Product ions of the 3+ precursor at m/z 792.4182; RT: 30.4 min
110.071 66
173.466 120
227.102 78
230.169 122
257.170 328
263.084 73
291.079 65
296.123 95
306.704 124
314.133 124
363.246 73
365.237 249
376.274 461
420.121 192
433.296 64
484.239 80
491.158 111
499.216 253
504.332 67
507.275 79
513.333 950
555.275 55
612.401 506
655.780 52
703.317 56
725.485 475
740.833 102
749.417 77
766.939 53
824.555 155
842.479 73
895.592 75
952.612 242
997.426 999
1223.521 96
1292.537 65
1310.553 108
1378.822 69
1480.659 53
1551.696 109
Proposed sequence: (tmt)-C(cam)FEAN(-nh3)YPESLGAVLVHK(tmt) (70%) / another sequence or form (30%)
Ion assignments:
110.071 66 imm. H
173.466 120 n/a
227.102 78 int. PE
230.169 122 intact tag
257.170 328 y2^2+
263.084 73 n/a
291.079 65 n/a
296.123 95 int. PES-18
306.704 124 y3^2+
314.133 124 int. PES
363.246 73 y4^2+
365.237 249 n/a
376.274 461 y1
420.121 192 n/a
433.296 64 n/a
484.239 80 int. PESLG
491.158 111 n/a
499.216 253 n/a
504.332 67 n/a
507.275 79 n/a
513.333 950 y2
555.275 55 int. PESLGA
612.401 506 y3
655.780 52 n/a
703.317 56 n/a
725.485 475 y4
740.833 102 n/a
749.417 77 n/a
766.939 53 n/a
824.555 155 y5
842.479 73 n/a
895.592 75 y6
952.612 242 y7
997.426 999 b6
1223.521 96 b8
1292.537 65 b9-18
1310.553 108 b9
1378.822 69 y11
1480.659 53 b11
1551.696 109 b12

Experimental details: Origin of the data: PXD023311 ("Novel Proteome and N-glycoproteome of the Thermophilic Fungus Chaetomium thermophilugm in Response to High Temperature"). The sample analysed here came from Thermochaetoides thermophila. Conditions of this sample: strain: CGMCC 3.17990; material: mycelium; medium: CCM medium; time: 3 days growth; temperature: 30, 50 and 55 °C mixed in one TMT set; fraction: 13. Digestion of the proteins employed trypsin. The instrument in this experiment was Q Exactive Plus; ions were fragmented by HCD.